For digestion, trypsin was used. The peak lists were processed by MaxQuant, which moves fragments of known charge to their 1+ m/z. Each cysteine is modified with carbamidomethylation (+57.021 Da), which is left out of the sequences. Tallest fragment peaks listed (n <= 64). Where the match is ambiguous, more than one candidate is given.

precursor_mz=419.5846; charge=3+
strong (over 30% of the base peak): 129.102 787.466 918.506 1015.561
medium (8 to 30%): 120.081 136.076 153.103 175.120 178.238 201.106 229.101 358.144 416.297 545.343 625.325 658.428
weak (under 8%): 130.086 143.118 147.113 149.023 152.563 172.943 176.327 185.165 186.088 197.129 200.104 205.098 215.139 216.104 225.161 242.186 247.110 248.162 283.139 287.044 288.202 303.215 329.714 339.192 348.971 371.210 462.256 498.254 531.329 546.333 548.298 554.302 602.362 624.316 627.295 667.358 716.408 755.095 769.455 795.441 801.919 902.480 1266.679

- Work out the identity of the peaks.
  y1 (175.120), PM-CO internal (201.106), b2-NH3 (225.161), PM internal (229.101), b2 (242.186), y2 (303.215), y5 2+ (329.714), y8 3+ (339.192), PME internal (358.144), y3 (416.297), y4 (545.343), y5 (658.428), y6-H2O (769.455), y6 (787.466), y7 (918.506), y8 (1015.561)

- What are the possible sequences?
  LKPMELELKR, probability 0.99